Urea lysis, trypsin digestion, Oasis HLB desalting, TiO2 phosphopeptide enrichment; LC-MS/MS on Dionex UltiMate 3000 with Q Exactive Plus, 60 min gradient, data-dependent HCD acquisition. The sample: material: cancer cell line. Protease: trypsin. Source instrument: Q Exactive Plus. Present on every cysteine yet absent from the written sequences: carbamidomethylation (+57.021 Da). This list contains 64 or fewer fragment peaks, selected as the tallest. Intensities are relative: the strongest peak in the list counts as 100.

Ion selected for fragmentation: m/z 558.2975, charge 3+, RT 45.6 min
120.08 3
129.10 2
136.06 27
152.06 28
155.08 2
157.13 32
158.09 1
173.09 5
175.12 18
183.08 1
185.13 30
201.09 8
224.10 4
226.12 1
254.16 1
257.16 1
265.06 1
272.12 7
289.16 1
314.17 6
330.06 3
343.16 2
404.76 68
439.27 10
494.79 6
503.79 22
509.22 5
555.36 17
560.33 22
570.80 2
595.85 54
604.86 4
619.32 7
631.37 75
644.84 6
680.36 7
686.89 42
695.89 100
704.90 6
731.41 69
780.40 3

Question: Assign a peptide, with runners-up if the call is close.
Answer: LAEAALES(+79.97)PRPALVR (99%)

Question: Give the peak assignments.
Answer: [(695.89, "y13-H3PO4++"), (631.37, "y12-H3PO4++"), (731.41, "y14-H3PO4++"), (404.76, "y7++"), (595.85, "y11-H3PO4++"), (157.13, "a2+"), (185.13, "b2+"), (503.79, "y9-H3PO4++"), (560.33, "y10-H3PO4++"), (175.12, "y1+"), (555.36, "y5+"), (439.27, "y8-H3PO4++"), (201.09, "int(AE)"), (680.36, "y12++"), (272.12, "int(AEA)"), (644.84, "y11++"), (314.17, "b3+"), (173.09, "int(AE-CO)"), (780.40, "y14++"), (343.16, "int(AEAA)"), (183.08, "int(AE-H2O)"), (158.09, "y1-NH3+"), (257.16, "y2-NH3+"), (254.16, "int(PR)"), (265.06, "int(S(+79.97)P)")]

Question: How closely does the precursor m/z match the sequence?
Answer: m/z calculated: 558.2976. Resulting error: -0.1 ppm.

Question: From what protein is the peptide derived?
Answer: Na(+)/H(+) exchange regulatory cofactor NHE-RF1 (NHERF1, O14745), residues 273 to 287.

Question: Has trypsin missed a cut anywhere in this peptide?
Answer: Missed sites: 0.